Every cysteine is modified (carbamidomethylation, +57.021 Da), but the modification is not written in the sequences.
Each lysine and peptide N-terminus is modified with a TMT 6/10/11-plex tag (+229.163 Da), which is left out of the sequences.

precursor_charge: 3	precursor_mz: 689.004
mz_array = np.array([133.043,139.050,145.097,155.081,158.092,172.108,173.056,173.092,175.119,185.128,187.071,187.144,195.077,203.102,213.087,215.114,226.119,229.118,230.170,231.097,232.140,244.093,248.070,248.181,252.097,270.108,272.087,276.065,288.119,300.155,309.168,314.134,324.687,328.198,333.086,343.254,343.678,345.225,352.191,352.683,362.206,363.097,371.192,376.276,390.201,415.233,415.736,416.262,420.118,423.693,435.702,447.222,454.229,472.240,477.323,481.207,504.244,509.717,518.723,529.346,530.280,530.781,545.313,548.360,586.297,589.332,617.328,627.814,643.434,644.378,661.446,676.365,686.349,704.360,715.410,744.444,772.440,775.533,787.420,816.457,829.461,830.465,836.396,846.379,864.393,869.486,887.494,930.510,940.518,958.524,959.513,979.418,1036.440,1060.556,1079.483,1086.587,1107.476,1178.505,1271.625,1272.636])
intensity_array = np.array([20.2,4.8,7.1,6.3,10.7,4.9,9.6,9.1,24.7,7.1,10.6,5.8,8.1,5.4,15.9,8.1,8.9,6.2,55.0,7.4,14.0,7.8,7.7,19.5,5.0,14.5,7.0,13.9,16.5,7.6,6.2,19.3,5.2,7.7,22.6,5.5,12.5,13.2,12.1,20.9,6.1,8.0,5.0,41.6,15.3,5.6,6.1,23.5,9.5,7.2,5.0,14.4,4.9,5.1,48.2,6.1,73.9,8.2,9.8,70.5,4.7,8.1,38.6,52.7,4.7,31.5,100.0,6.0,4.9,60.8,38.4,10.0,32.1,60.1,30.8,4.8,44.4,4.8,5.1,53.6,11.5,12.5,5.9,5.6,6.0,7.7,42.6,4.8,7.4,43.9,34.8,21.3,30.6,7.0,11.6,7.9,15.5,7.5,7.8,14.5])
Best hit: CGGLSCN(+0.98)GAAATADLALGR
Conf.: 0.99
Mods: deamidation on N7; Chemical formula: C80[13C]4H142N25[15N]O30S2; Intensity explained: 64%; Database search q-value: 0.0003; Protein: Laminin subunit beta-2 (LAMB2, P55268); Precursor neutral mass: 2063.990 Da
Annotated peaks: 133.04: imm. C(cam), 145.10: internal AT-CO, 155.08: internal AT-H2O, 158.09: y1-NH3, 173.06: internal N(+0.98)G, 173.09: internal AT, 175.12: y1, 185.13: internal LA, 187.07: internal AD, 215.11: y2-NH3, 229.12: internal DL, 230.17: tag ion, 232.14: y2, 244.09: internal N(+0.98)GA, 248.07: internal SC, 270.11: internal TAD-H2O, 276.07: internal CN(+0.98), 288.12: internal TAD, 300.16: internal ADL, 328.20: y3-NH3, 333.09: internal CN(+0.98)G, 345.23: y3, 362.21: a1, 363.10: internal SCN(+0.98), 371.19: internal ADLA, 390.20: b1, 416.26: y4, 420.12: internal SCN(+0.98)G, 447.22: b2, 504.24: b3, 529.35: y5, 589.33: a4, 617.33: b4, 644.38: y6, 676.37: a5, 686.35: b5-H2O, 704.36: b5, 715.41: y7, 816.46: y8, 836.40: a6, 846.38: b6-H2O, 864.39: b6, 869.49: y9-H2O, 887.49: y9, 940.52: y10-H2O, 958.52: y10, 979.42: b7, 1036.44: b8, 1079.48: a9, 1086.59: y12, 1107.48: b9, 1178.51: b10

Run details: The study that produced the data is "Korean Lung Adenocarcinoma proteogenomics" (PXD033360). Organism(s): Homo sapiens. Experimental condition: material: lung tissue; clinical group: never-smoker lung adenocarcinoma without EGFR or ALK alteration; extract: tryptic peptides, high-pH reversed-phase fraction, global proteome; fraction: 4. Digest: trypsin. Acquisition: HCD on Q Exactive.